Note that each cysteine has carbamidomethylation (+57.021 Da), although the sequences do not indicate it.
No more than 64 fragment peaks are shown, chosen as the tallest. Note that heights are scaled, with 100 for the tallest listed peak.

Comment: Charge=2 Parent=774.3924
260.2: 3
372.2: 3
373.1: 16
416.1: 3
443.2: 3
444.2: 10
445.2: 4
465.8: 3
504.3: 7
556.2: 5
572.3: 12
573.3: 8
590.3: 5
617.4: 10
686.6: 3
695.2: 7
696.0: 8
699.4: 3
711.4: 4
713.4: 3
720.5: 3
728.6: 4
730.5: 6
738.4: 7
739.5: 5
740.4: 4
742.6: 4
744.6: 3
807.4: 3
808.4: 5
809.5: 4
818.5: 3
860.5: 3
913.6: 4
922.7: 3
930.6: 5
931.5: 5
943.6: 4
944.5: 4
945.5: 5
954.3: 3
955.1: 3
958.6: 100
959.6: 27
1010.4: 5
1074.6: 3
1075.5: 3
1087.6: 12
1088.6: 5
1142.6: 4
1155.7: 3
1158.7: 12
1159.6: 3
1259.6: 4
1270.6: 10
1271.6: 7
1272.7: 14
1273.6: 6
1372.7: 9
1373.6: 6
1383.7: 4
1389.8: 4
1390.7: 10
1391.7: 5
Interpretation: QFNAEPMLIEDLK
Posterior probability: 0.99
Other possibilities: none
Monoisotopic mass: 1546.7701 Da
Error: +0.1 ppm
Matched intensity: 62%
Bond coverage: 8 of 12
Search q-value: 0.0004
From protein: Thioredoxin reductase (trxB, Q601C1)
Organism: Mesomycoplasma hyopneumoniae
Neutral mass: 1546.770 Da
Termini: one end was not made by the enzyme
Residues whose order the peaks leave open: Q1-F2, P6-M7, E10-D11, L12-K13
Peak annotations:
260.2: 3 y(2)
372.2: 3 b(3)-H2O
373.1: 16 b(3)-NH3
416.1: 3 unknown
443.2: 3 b(4)-H2O
444.2: 10 b(4)-NH3
445.2: 4 b(4)-NH3 M+1
465.8: 3 unknown
504.3: 7 y(4)
556.2: 5 unknown
572.3: 12 b(5)-H2O
573.3: 8 unknown
590.3: 5 b(5)
617.4: 10 y(5)
686.6: 3 unknown
695.2: 7 unknown
696.0: 8 unknown
699.4: 3 unknown
711.4: 4 unknown
713.4: 3 y(6)-NH3
720.5: 3 unknown
728.6: 4 unknown
730.5: 6 y(6)
738.4: 7 unknown
739.5: 5 unknown
740.4: 4 unknown
742.6: 4 unknown
744.6: 3 unknown
807.4: 3 unknown
808.4: 5 unknown
809.5: 4 unknown
818.5: 3 b(7)
860.5: 3 unknown
913.6: 4 b(8)-H2O
922.7: 3 unknown
930.6: 5 unknown
931.5: 5 b(8)
943.6: 4 unknown
944.5: 4 unknown
945.5: 5 unknown
954.3: 3 unknown
955.1: 3 unknown
958.6: 100 y(8)
959.6: 27 y(8) M+1
1010.4: 5 unknown
1074.6: 3 unknown
1075.5: 3 unknown
1087.6: 12 y(9)
1088.6: 5 y(9) M+1
1142.6: 4 unknown
1155.7: 3 b(10)-H2O
1158.7: 12 y(10)
1159.6: 3 y(10) M+1
1259.6: 4 unknown
1270.6: 10 b(11)-H2O
1271.6: 7 unknown
1272.7: 14 y(11)
1273.6: 6 y(11) M+1
1372.7: 9 unknown
1373.6: 6 unknown
1383.7: 4 b(12)-H2O
1389.8: 4 unknown
1390.7: 10 unknown
1391.7: 5 unknown

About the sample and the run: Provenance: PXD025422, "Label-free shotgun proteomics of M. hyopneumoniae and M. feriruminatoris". Organisms in this study: Mesomycoplasma hyopneumoniae 232 and Mycoplasma feriruminatoris. Sample conditions: strain: 232; material: cells; medium: Hayflick medium without glucose with 0.5% sodium pyruvate; time: 48 h growth. enzyme=trypsin. Acquisition details: instrument LTQ Orbitrap Velos, fragmentation CID. Low-resolution MS/MS; allow 0.5 m/z on fragment masses.